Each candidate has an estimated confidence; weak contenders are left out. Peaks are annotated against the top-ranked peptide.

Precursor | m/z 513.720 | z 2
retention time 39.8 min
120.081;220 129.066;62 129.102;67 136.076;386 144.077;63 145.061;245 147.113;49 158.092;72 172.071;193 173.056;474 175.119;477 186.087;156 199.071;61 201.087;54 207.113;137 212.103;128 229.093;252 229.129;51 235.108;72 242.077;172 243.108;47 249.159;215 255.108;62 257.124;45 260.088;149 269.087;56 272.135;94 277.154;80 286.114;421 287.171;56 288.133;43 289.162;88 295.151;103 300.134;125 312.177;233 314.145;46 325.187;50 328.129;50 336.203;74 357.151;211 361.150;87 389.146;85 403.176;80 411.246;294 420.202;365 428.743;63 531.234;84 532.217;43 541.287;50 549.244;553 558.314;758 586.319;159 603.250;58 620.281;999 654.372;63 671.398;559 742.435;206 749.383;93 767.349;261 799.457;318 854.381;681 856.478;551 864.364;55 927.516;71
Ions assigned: 620.281 = y5+; 854.381 = y7+; 549.244 = y4+; 175.119 = y1+; 173.056 = b1+; 420.202 = y3+; 767.349 = y6+; 145.061 = a1+; 120.081 = immonium F; 242.077 = b2-H2O+; 260.088 = b2+; 207.113 = int(SF-CO); 272.135 = y2-NH3+; 289.162 = y2+; 389.146 = b3-H2O+; 531.234 = y4-H2O+; 403.176 = y3-NH3+; 158.092 = y1-NH3+; 235.108 = int(SF); 603.250 = y5-NH3+; 201.087 = int(AE); 532.217 = y4-NH3+
Candidates, best first:
- [Carbamyl]-ESFAEMNR (almost certain, 99%)
Mods: carbamylation on the N-terminus | Chemical formula: C41H63N13O16S | Calculated monoisotopic mass: 1025.4236 Da | Intensity explained: 45% | Protein match: Cytochrome c oxidase subunit 4 isoform 1, mitochondrial (COX4I1, P13073) | Protein positions: 88-95 | Order not shown by the fragments: none

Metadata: In terms of species, the sample is from Homo sapiens. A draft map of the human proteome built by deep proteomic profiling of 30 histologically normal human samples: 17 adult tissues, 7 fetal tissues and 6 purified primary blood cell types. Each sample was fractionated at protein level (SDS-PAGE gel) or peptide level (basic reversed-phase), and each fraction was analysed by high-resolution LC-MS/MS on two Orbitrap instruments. Sample details: clinical group: histologically normal; time: adult; material: CD4+ T cells; extract: basic reversed-phase peptide fractionation; method: basic reversed-phase fractionation, LTQ Orbitrap Elite; fraction: 09. The digesting enzyme was trypsin. How were the ions fragmented? By HCD.